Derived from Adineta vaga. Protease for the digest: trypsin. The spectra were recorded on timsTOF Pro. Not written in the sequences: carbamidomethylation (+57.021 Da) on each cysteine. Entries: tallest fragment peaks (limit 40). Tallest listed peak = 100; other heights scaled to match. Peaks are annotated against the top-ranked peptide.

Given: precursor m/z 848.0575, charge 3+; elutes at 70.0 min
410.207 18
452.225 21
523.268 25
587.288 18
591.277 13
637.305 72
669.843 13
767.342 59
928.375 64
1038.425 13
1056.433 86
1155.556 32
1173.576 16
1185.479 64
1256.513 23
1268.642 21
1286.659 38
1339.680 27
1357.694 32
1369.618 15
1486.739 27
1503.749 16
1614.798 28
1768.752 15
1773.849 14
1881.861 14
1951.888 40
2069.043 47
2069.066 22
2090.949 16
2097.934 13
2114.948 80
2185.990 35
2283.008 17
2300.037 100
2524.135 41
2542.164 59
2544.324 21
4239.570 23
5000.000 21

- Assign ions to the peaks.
  410.207 -> b_4-H2O; 452.225 -> y_3; 523.268 -> y_4; 587.288 -> b_10^2; 591.277 -> b_5; 637.305 -> y_5; 928.375 -> y_7; 1056.433 -> y_8; 1155.556 -> b_10-H2O; 1173.576 -> b_10; 1185.479 -> y_9; 1256.513 -> y_10; 1268.642 -> b_11-H2O; 1286.659 -> b_11; 1339.680 -> b_12-H2O; 1357.694 -> b_12; 1369.618 -> y_11; 1486.739 -> b_13; 1614.798 -> b_14; 1951.888 -> y_16; 2090.949 -> b_18; 2097.934 -> y_17-NH3; 2114.948 -> y_17; 2185.990 -> y_18; 2283.008 -> y_19-NH3; 2300.037 -> y_19; 2542.164 -> parent

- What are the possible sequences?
  ELNAYALHFNIAEQCMNAYNR (99%)

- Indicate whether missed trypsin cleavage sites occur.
  Missed cleavages: none.

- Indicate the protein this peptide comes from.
  Uncharacterized protein (EDS130_LOCUS163, A0A813MK01, Adineta ricciae), residues 355 to 375 (shared; other genes: 6).

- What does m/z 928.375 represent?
  m/z 928.375 represents y_7, namely the last 7 residues (CMNAYNR), charge 1+.